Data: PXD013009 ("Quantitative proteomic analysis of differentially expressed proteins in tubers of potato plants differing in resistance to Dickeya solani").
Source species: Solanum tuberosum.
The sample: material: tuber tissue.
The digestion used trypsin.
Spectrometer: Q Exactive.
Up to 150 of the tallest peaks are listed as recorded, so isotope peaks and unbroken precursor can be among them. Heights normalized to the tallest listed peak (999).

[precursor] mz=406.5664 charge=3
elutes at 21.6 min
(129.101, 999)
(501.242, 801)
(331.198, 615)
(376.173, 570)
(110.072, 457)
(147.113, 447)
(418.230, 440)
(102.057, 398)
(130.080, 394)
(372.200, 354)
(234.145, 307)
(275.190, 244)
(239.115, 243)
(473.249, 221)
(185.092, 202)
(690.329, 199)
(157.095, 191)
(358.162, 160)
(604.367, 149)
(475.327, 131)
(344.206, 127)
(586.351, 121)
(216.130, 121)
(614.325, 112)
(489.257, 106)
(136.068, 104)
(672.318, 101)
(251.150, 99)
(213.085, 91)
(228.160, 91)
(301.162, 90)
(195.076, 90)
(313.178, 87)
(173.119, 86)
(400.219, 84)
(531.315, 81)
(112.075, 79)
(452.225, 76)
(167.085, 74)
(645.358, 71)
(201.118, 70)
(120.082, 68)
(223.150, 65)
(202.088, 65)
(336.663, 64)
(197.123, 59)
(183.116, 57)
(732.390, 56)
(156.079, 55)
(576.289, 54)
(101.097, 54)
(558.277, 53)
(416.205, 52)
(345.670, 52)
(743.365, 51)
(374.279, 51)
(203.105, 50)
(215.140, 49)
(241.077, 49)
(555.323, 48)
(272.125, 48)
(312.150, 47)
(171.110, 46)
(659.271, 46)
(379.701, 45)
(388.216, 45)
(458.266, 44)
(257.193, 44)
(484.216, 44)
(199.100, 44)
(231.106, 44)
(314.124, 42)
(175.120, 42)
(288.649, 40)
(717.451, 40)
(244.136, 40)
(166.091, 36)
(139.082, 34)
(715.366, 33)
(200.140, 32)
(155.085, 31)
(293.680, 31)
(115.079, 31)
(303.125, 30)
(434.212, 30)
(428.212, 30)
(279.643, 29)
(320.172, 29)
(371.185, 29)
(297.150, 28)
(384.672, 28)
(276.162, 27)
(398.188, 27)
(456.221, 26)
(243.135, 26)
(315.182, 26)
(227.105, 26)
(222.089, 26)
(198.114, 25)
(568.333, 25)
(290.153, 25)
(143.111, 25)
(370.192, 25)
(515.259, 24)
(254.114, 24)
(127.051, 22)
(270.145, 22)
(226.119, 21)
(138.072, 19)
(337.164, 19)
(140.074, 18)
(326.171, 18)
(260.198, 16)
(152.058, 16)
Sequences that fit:
1) RSGAEIETVKK | 99%
Modifications: none
Molecular formula: C51H92N16O18
Monoisotopic mass: 1216.6776 Da
Intensity explained: 34%
Cleavages seen: 7 of 10
Stretches of unproven order: R1-G3, V9-K10
Peaks accounted for:
  102.057 immonium E
  129.101 y1-H2O
  147.113 y1
  293.680 y5-H2O++
  301.162 b3
  344.206 a4
  372.200 b4
  374.279 y3
  473.249 a5
  475.327 y4
  484.216 b5-NH3
  501.242 b5
  586.351 y5-H2O
  604.367 y5
  614.325 b6
  717.451 y6
  743.365 b7